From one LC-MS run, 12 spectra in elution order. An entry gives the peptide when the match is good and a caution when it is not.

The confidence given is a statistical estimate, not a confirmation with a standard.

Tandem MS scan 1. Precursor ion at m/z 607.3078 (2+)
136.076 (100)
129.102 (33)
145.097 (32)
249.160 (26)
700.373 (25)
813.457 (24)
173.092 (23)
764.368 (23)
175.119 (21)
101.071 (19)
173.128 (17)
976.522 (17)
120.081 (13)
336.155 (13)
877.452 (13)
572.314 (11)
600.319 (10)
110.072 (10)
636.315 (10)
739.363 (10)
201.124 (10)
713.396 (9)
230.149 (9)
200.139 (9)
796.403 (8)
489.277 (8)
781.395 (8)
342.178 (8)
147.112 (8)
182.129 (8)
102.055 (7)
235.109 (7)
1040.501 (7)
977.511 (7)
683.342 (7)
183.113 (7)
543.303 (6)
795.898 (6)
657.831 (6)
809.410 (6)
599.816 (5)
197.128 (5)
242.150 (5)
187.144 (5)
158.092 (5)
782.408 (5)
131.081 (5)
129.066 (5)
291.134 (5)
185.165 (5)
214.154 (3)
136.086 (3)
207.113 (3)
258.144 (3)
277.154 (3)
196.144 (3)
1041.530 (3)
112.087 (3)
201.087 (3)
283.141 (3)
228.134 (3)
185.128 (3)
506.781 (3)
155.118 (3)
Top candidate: TAYLQM[Oxidation]NSLR with an M+1 precursor
Certainty: firm
Alternatives: none found
PTMs: oxidation on M6 | Calculated mass: 1211.5969 Da | Bond coverage: 6 of 9 | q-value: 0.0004
Fragment annotation: 101.071 imm. Q, 112.087 imm. R-17, 136.076 imm. Y, 145.097 a2, 158.092 y1-17, 173.092 b2, 175.119 y1, 336.155 b3, 489.277 y4, 572.314 y5-64, 636.315 y5, 700.373 y6-64, 764.368 y6, 813.457 y7-64, 877.452 y7, 976.522 y8-64, 1040.501 y8

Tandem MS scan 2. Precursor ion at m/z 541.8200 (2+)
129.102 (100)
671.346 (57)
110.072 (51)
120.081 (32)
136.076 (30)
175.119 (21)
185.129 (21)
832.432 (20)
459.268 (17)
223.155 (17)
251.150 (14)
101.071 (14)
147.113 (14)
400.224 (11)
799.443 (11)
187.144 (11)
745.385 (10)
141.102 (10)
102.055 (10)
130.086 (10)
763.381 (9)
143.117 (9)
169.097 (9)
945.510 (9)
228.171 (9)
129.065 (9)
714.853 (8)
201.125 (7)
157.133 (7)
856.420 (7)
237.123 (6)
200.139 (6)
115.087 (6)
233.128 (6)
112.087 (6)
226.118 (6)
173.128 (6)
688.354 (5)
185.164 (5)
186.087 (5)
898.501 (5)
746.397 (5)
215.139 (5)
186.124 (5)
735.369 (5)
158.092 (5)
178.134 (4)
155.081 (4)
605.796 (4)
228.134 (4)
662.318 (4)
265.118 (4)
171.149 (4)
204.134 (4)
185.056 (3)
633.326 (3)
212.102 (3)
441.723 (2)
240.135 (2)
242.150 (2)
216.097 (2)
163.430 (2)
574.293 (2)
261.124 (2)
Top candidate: IAVKPDGVQR
Certainty: firm
Alternatives: none found
PTMs: none | Calculated mass: 1081.6244 Da | Bond coverage: 6 of 9 | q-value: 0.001
Fragment annotation: 101.071 imm. Q, 112.087 imm. R-17, 157.133 a2, 158.092 y1-17, 175.119 y1, 185.129 b2, 400.224 y7^2, 459.268 y4, 574.293 y5, 671.346 y6, 799.443 y7, 898.501 y8

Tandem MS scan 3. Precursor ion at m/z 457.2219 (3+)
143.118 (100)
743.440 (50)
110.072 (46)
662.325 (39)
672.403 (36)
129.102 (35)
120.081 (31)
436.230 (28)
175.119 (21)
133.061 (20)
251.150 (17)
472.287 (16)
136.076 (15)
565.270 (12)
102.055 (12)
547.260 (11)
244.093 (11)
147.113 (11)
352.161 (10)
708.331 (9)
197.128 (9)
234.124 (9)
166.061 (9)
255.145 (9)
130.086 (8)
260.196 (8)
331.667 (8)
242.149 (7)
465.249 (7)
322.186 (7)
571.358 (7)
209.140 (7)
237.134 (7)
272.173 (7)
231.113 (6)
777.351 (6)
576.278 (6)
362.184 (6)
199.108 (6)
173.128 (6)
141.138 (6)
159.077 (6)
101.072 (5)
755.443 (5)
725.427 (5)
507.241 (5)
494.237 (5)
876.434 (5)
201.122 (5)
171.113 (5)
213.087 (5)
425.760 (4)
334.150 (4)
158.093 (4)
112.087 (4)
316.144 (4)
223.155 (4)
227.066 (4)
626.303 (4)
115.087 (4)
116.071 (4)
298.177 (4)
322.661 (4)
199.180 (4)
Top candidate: DQLHVDPENFR
Certainty: firm
Alternatives: none found
PTMs: none | Calculated mass: 1368.6422 Da | Bond coverage: 9 of 10 | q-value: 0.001
Fragment annotation: 101.072 imm. Q, 102.055 imm. E, 110.072 imm. H, 112.087 imm. R-17, 120.081 imm. F, 158.093 y1-17, 175.119 y1, 227.066 b2-17, 244.093 b2, 322.186 y2, 322.661 y5-18^2, 331.667 y5^2, 352.161 HVD internal, 436.230 y3, 465.249 LHVD internal, 494.237 b4, 507.241 y8^2, 547.260 y4-18, 565.270 y4, 576.278 b5-17, 662.325 y5, 708.331 b6, 777.351 y6

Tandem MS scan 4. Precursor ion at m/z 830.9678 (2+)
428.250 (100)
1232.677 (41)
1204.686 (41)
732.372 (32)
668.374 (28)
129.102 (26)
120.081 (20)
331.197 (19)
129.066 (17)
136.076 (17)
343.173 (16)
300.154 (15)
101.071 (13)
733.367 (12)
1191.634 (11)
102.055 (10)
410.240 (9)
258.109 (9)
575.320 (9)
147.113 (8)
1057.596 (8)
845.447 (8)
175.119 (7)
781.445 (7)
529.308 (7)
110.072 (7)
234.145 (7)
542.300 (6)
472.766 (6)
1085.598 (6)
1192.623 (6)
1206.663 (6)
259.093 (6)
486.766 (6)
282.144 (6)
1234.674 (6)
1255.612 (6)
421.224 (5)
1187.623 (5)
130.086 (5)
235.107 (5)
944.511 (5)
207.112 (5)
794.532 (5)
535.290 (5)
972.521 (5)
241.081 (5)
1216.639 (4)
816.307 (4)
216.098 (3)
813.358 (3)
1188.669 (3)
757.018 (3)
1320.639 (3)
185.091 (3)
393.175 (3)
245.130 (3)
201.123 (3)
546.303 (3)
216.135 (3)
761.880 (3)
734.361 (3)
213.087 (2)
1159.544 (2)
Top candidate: RADAKPSVFIFPPSK with an M+1 precursor
Certainty: firm
Alternatives: none found
PTMs: none | Calculated mass: 1658.9144 Da | Bond coverage: 8 of 14 | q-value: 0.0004
Fragment annotation: 120.081 imm. F, 129.102 y1-18, 130.086 y1-17, 147.113 y1, 216.135 y2-18, 234.145 y2, 258.109 ADA internal, 282.144 PPS internal, 331.197 y3, 343.173 b3, 410.240 y4-18, 428.250 y4, 486.766 b9^2, 542.300 b5, 575.320 y5, 972.521 b9, 1085.598 b10, 1204.686 a11, 1232.677 b11

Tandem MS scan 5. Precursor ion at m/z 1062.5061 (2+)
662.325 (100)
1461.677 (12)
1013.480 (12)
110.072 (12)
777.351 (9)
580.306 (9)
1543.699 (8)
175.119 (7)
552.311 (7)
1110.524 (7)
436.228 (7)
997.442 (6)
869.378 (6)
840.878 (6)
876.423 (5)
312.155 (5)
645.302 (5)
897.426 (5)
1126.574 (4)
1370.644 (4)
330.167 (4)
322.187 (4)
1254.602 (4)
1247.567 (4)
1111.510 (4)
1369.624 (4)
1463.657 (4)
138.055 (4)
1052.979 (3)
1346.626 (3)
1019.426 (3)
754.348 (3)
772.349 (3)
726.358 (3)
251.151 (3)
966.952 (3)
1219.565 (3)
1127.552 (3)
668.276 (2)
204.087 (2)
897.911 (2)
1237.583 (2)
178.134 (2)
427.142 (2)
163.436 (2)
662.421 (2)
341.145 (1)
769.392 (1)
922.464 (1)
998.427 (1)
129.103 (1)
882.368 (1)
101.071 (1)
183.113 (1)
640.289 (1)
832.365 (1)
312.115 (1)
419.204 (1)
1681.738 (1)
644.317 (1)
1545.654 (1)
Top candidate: LSELHC[+71.0371]DQLHVDPENFR with an M+1 precursor
Certainty: good
Alternatives: none found
Fragment annotation: 101.071 imm. Q, 110.072 imm. H, 175.119 y1, 183.113 b2-18, 251.151 LH internal, 312.155 b3-18, 322.187 y2, 330.167 b3, 341.145 PEN internal, 419.204 y3-17, 427.142 HC[+71.0371]D internal, 436.228 y3, 552.311 a5, 580.306 b5, 644.317 y5-18, 645.302 y5-17, 662.325 y5, 726.358 a6, 754.348 b6, 772.349 y12^2, 777.351 y6, 832.365 y13-17^2, 840.878 y13^2, 869.378 b7, 876.423 y7, 897.426 y14^2, 997.442 b8, 1013.480 y8, 1052.979 p-18^2, 1110.524 b9, 1126.574 y9, 1237.583 y10-17, 1247.567 b10, 1254.602 y10, 1346.626 b11, 1369.624 y11, 1461.677 b12, 1543.699 y12

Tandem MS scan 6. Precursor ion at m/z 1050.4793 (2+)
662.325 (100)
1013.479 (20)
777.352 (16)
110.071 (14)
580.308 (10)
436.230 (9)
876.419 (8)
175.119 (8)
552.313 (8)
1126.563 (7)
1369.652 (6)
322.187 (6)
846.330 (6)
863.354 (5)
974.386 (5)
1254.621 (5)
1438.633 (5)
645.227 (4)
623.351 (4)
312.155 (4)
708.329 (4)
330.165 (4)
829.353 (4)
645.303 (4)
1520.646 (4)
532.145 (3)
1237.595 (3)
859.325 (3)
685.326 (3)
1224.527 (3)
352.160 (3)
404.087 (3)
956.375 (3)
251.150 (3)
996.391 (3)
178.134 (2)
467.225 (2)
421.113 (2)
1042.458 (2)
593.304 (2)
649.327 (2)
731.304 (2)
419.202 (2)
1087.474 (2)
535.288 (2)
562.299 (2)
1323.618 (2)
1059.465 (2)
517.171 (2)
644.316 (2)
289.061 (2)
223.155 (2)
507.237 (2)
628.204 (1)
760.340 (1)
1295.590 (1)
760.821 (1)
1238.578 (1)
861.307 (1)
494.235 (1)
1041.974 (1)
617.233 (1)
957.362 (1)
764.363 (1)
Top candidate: LSELHC[+47.9847]DQLHVDPENFR
Certainty: tentative
Alternatives: none found
Fragment annotation: 110.071 imm. H, 175.119 y1, 223.155 LH-28 internal, 251.150 LH internal, 289.061 HC[+47.9847] internal, 312.155 b3-18, 322.187 y2, 330.165 b3, 352.160 HVD internal, 404.087 HC[+47.9847]D internal, 419.202 y3-17, 436.230 y3, 467.225 SELH internal, 494.235 DQLH internal, 517.171 LHC[+47.9847]D internal, 532.145 HC[+47.9847]DQ internal, 552.313 a5, 562.299 b5-18, 580.308 b5, 644.316 y5-18, 645.303 y5-17, 662.325 y5, 685.326 y11^2, 731.304 b6, 760.821 y12^2, 777.352 y6, 829.353 y13^2, 846.330 b7, 876.419 y7, 956.375 b8-18, 957.362 b8-17, 974.386 b8, 1013.479 y8, 1087.474 b9, 1126.563 y9, 1224.527 b10, 1237.595 y10-17, 1254.621 y10, 1369.652 y11, 1438.633 b12, 1520.646 y12

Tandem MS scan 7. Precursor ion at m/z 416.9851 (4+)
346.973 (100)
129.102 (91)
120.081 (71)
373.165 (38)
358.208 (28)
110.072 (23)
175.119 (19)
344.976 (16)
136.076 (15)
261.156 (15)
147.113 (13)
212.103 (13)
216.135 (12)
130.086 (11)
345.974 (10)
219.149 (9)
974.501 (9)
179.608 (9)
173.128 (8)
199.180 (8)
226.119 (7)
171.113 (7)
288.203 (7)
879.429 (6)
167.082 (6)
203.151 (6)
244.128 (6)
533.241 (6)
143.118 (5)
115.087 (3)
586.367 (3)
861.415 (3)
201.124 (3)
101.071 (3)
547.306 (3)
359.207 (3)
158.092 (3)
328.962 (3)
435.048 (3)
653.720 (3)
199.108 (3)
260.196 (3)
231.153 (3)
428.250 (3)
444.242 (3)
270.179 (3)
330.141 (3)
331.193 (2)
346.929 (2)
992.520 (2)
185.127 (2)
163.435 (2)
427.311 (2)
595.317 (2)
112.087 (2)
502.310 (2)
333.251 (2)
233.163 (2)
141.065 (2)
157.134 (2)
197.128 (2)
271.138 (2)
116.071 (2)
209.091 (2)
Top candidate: SKLDFLRPYSVPNK with an M+1 precursor
Certainty: fair
Alternatives: none found
Fragment annotation: 112.087 imm. R-17, 120.081 imm. F, 129.102 y1-18, 130.086 y1-17, 136.076 imm. Y, 147.113 y1, 179.608 y3^2, 199.108 b2-17, 216.135 b2, 244.128 y2-17, 261.156 y2, 358.208 y3, 444.242 b4, 595.317 b10-18^2

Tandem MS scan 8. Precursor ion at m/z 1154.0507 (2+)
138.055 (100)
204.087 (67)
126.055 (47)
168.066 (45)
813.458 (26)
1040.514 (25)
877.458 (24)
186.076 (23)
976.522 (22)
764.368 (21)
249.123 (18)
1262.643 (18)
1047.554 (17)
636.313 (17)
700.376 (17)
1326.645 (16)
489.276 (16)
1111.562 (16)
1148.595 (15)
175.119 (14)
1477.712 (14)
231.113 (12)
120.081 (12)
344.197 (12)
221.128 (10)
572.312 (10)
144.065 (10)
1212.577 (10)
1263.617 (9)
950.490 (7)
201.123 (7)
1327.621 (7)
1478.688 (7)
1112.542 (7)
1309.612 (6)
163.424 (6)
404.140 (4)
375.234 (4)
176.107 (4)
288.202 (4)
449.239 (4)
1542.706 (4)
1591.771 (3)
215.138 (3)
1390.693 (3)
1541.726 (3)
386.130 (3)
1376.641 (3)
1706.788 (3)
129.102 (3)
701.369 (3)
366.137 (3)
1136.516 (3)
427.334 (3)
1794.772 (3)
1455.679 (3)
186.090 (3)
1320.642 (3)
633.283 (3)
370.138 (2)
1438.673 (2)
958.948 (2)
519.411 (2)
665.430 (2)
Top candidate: FTISSDNSQNTAYLQM[Oxidation]NSLR with an M+1 precursor
Certainty: fair
Alternatives: none found
Fragment annotation: 120.081 imm. F, 175.119 y1, 221.128 a2, 231.113 b2-18, 249.123 b2, 288.202 y2, 344.197 b3-18, 375.234 y3, 404.140 SSDN internal, 449.239 b4, 489.276 y4, 572.312 y5-64, 633.283 b6-18, 636.313 y5, 700.376 y6-64, 764.368 y6, 813.458 y7-64, 877.458 y7, 976.522 y8-64, 1040.514 y8, 1047.554 y9-64, 1111.562 y9, 1262.643 y11-64, 1309.612 y11-17, 1326.645 y11, 1541.726 y13, 1542.706 b14, 1591.771 y14-64

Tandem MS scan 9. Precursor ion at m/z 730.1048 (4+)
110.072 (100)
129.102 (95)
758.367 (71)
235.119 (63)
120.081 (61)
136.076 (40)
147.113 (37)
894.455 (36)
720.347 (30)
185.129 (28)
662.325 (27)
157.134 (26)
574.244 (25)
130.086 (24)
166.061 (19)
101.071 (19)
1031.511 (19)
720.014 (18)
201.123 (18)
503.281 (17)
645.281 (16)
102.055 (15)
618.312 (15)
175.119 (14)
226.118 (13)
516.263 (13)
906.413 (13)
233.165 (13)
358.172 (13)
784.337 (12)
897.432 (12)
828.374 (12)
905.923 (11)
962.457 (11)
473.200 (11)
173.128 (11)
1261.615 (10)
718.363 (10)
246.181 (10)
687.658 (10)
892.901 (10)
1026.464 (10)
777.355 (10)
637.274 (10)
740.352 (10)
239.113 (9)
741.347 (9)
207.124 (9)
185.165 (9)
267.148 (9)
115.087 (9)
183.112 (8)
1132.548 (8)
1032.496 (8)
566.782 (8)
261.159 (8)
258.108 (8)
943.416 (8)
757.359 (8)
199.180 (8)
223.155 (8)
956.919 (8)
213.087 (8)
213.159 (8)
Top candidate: LATDKNDPHLC[+71.0371]DFIETHYLDEQVK with an M+2 precursor
Certainty: good
Alternatives: none found
Fragment annotation: 101.071 imm. Q, 102.055 imm. E, 110.072 imm. H, 120.081 imm. F, 129.102 y1-18, 130.086 y1-17, 136.076 imm. Y, 147.113 y1, 157.134 a2, 185.129 b2, 207.124 PH-28 internal, 213.087 DP internal, 233.165 FI-28 internal, 235.119 PH internal, 239.113 TH internal, 246.181 y2, 258.108 EQ internal, 261.159 FI internal, 358.172 DKN internal, 473.200 DKND internal, 503.281 y4, 516.263 y8^2, 566.782 y9^2, 618.312 y5, 637.274 PHLC[+71.0371]D internal, 687.658 y16^3, 720.014 y17^3, 720.347 y17^3 isotope, 740.352 b7-18, 741.347 b7-17, 758.367 b7, 894.455 y7, 905.923 y14^2, 962.457 y15^2, 1031.511 y8, 1132.548 y9, 1261.615 y10

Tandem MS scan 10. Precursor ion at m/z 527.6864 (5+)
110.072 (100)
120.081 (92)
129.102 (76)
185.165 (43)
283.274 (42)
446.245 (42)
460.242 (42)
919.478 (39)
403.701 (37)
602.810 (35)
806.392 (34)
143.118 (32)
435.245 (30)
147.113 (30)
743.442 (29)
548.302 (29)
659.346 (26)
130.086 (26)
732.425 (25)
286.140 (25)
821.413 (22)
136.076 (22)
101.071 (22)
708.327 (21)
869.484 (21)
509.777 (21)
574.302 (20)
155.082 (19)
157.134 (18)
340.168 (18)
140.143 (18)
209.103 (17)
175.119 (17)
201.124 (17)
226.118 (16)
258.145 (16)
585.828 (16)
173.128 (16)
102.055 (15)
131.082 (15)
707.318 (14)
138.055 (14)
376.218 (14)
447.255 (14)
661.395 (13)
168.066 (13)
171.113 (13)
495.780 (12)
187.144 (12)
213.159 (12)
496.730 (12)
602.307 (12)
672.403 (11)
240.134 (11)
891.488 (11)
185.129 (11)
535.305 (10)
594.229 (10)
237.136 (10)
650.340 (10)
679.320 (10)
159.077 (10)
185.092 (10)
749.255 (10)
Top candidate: VIHDHFGIVEGLM[Oxidation]TTVHAITATQK
Certainty: good
Alternatives: none found
PTMs: oxidation on M13 | Calculated mass: 2633.3636 Da | Bond coverage: 17 of 23 | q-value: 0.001
Fragment annotation: 101.071 imm. Q, 102.055 imm. E, 110.072 imm. H, 120.081 imm. F, 129.102 y1-18, 130.086 y1-17, 143.118 GI-28 internal, 147.113 y1, 157.134 AI-28 internal, 171.113 GI internal, 173.128 TV-28 internal, 185.129 AI internal, 185.165 a2, 201.124 TV internal, 209.103 HA internal, 213.159 b2, 237.136 VH internal, 258.145 y2-17, 286.140 VEG internal, 376.218 y3, 403.701 b7^2, 435.245 y8^2, 447.255 y4, 460.242 b8^2, 509.777 b9^2, 535.305 y10^2, 548.302 y5, 574.302 b10^2, 585.828 y11^2, 602.307 b5, 602.810 b11^2, 650.340 b12-18^2, 659.346 b12^2, 661.395 y6, 732.425 y7, 806.392 b7, 869.484 y8, 891.488 a8, 919.478 b8

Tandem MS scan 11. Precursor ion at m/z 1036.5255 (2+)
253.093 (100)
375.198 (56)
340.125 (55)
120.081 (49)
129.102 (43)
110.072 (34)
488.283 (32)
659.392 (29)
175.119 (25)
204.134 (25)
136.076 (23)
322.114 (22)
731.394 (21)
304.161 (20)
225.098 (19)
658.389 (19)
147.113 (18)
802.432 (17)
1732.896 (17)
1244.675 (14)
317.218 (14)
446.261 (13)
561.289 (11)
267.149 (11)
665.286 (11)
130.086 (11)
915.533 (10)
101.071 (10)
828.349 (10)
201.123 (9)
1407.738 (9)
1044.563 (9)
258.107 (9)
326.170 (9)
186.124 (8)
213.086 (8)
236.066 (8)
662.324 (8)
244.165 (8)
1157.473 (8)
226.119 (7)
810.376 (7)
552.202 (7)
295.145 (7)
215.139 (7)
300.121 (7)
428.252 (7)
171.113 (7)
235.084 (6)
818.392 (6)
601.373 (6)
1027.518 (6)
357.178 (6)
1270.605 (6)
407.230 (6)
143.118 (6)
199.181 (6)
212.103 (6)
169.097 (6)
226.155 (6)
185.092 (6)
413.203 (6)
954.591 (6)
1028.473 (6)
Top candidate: DHSPDLYSLELAGLDEIGK
Certainty: good
Alternatives: none found
PTMs: none | Calculated mass: 2071.0110 Da | Bond coverage: 13 of 18 | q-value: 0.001
Fragment annotation: 110.072 imm. H, 129.102 y1-18, 130.086 y1-17, 136.076 imm. Y, 143.118 GL-28 internal, 147.113 y1, 171.113 GL internal, 185.092 SP internal, 186.124 y2-18, 201.123 SL internal, 204.134 y2, 213.086 PD internal, 225.098 a2, 235.084 b2-18, 253.093 b2, 300.121 SPD internal, 317.218 y3, 322.114 b3-18, 326.170 PDL internal, 340.125 b3, 357.178 AGLD internal, 413.203 SPDL internal, 428.252 y4-18, 446.261 y4, 552.202 b5, 561.289 y5, 665.286 b6, 731.394 y7, 802.432 y8, 828.349 b7, 1027.518 p-18^2, 1028.473 b9, 1044.563 y10, 1244.675 y12, 1270.605 b11, 1407.738 y13, 1732.896 y16

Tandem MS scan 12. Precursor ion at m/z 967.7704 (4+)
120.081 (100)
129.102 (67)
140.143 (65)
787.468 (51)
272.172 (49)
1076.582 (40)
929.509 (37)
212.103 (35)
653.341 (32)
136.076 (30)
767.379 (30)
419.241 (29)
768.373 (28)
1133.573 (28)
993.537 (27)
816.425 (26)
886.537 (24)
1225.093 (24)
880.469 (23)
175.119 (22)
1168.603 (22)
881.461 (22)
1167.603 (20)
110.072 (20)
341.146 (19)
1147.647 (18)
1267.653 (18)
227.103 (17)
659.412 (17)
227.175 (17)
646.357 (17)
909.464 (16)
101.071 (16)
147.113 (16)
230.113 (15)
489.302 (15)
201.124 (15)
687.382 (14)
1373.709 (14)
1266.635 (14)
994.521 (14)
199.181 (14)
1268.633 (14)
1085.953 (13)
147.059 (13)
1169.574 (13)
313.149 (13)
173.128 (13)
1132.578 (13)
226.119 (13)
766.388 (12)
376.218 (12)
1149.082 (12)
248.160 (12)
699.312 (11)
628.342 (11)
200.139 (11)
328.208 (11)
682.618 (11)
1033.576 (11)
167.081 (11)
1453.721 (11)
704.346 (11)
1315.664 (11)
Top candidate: ADAKPSVFIFPPSKEQLETQTVSVVC[+71.0371]LLNSFFPR with an M+2 precursor
Certainty: good
Alternatives: none found
Fragment annotation: 101.071 imm. Q, 120.081 imm. F, 175.119 y1, 230.113 a3, 272.172 y2, 419.241 y3, 653.341 y5, 767.379 y6, 816.425 b8, 880.469 y7, 929.509 b9, 1076.582 b10, 1167.603 y9, 1168.603 y9 isotope

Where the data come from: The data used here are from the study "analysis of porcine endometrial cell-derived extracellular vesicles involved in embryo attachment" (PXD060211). This sample is of Sus scrofa domesticus origin. Conditions of this sample: strain: primary endometrial cells; material: extracellular vesicles from cell culture medium; medium: DMEM without fetal bovine serum. Protein cleavage by trypsin. Acquired on Q Exactive.